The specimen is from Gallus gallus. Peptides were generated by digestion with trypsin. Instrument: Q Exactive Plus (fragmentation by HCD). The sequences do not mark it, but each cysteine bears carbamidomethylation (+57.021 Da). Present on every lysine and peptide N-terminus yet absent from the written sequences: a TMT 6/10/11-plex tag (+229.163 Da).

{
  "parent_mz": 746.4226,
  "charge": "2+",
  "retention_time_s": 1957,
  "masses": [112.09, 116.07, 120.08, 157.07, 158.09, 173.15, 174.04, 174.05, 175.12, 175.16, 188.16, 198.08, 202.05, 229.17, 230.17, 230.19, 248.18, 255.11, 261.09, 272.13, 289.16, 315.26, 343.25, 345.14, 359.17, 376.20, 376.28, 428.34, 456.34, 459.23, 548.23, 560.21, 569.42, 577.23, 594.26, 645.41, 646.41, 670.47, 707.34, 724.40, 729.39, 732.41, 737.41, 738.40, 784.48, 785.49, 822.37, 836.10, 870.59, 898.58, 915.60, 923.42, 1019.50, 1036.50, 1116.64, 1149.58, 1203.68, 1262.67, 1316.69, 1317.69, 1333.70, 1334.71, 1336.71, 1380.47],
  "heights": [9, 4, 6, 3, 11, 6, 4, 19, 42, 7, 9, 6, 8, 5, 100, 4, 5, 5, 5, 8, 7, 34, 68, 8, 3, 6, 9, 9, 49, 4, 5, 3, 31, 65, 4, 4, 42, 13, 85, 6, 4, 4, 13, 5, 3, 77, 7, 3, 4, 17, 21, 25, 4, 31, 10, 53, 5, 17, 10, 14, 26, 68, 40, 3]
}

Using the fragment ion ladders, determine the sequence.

In neutral form, the 2+ precursor at m/z 746.4226 has a mass of 1490.831 Da.

In the y series, reading runs from the C-terminus and begins at water plus a proton (19.018):
y1 175.12: +156.10 = R
y2 289.16: +114.04 = N
y3 376.20: +87.04 = S
y 594.26: +218.06 = possibly A + M(+15.99), or M + S (order not shown)
y 707.34: +113.08 = L/I
y 822.37: +115.03 = D
y 923.42: +101.05 = T
y 1036.50: +113.08 = L/I
y 1149.58: +113.08 = L/I
The whole peptide (MH+) lies 342.26 above the last y ion, matching L/I with the terminal +229.16

b series read N-terminus first; origin at a proton (1.007):
b1 343.25: +342.24 = L/I with the terminal +229.16
b2 456.34: +113.09 = L/I
b3 569.42: +113.08 = L/I
b4 670.47: +101.05 = T
b5 785.49: +115.02 = D
b6 898.58: +113.09 = L/I
b 1116.64: +218.06 = possibly A + M(+15.99), or M + S (order not shown)
b 1203.68: +87.04 = S
Remainder from the last b ion to MH+ minus water: 270.15 = possibly N + R (order not shown)

Together the steps give LLLTDL[218.06 Da]SNR, with each open stretch written as its mass. Each L may be isoleucine.

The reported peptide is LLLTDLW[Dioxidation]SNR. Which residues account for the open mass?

The gap of 218.06 is W[Dioxidation], calculated 218.069.
Peptide mass: 1490.830 Da (calculated).

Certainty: 90%
Fragment annotation: y1 +R (175.12), y2 +N (289.16), y3 +S (376.20), y4 +W[Dioxidation] (594.26), y5 +L (707.34), y6 +D (822.37), y7 +T (923.42), y8 +L (1036.50), y9 +L (1149.58), b1 +L (343.25), b2 +L (456.34), b3 +L (569.42), b4 +T (670.47), b5 +D (785.49), b6 +L (898.58), b7 +W[Dioxidation] (1116.64), b8 +S (1203.68), y1-NH3 (158.09), y2-NH3 (272.13), y3-NH3 (359.17), y4-NH3 (577.23), a1 (315.26), a2 (428.34), parent-H2O++ (737.41), internal TDLW[Dioxidation] (548.23), R-NH3 immonium (112.09), cleaved tag (230.17)